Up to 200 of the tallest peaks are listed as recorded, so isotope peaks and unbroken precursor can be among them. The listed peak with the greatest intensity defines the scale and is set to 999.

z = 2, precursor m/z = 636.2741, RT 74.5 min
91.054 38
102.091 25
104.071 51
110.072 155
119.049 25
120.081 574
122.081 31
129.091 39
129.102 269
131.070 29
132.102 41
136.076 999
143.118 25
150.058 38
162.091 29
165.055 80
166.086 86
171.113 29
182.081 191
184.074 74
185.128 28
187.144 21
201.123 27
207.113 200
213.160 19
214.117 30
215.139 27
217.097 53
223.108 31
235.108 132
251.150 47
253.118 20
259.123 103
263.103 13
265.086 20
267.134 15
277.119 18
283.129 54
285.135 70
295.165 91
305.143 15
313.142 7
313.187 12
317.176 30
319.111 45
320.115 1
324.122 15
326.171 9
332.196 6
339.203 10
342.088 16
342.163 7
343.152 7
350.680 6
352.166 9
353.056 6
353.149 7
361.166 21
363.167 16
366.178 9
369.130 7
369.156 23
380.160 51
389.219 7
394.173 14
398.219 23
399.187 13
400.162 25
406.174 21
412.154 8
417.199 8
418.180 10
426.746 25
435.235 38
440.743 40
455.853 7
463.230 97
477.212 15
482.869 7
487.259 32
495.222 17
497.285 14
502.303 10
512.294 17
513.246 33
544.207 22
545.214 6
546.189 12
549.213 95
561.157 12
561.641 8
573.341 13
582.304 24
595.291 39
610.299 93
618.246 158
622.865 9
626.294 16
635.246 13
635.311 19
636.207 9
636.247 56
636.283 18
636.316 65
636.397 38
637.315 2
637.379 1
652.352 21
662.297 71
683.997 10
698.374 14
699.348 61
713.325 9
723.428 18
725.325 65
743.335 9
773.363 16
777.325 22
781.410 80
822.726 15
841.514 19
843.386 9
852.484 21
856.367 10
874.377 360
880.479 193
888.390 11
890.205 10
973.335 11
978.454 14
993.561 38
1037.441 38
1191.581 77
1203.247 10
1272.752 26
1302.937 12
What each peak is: [(150.06, "y1 +M"), (265.09, "y2 +D"), (412.15, "y3 +F"), (549.21, "y4 +H"), (662.30, "y5 +I"), (777.33, "y6 +D"), (874.38, "y7 +P"), (1037.44, "y8 +Y"), (235.11, "b2 +FS"), (495.22, "b4 +YP"), (856.37, "y7-H2O"), (217.10, "b2-H2O"), (380.16, "b3-H2O"), (477.21, "b4-H2O"), (207.11, "a2"), (251.15, "internal-IH"), (263.10, "internal-FD"), (285.14, "internal-HF"), (326.17, "internal-PDI"), (366.18, "internal-DIH"), (398.22, "internal-IHF"), (400.16, "internal-HFD"), (463.23, "internal-PDIH"), (513.25, "internal-DIHF"), (610.30, "internal-PDIHF"), (725.33, "internal-PDIHFD"), (110.07, "imm(H)"), (120.08, "imm(F)"), (136.08, "imm(Y)")]
Leading candidate: FSYPDIHFDM
Match confidence: very high
Lower-ranked matches: none close
Modifications: none
Calculated monoisotopic mass: 1270.5329 Da
Explained intensity: 50%
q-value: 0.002
Neutral mass: 1270.534 Da

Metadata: Organisms in this study: Homo sapiens and Human immunodeficiency virus 1. The sample: strain: CD4.221-C*12:02; material: B lymphoblastoid cells; treatment: HIV-1 NL4-3 PolV472A infection; genotype: virus Pol V472A mutant; time: 3 days post infection; extract: HLA class I peptides (W6/32 immunoprecipitation); fraction: even fraction pool. Proteolytic digestion was not part of the sample preparation. Spectrometer: Q Exactive HF.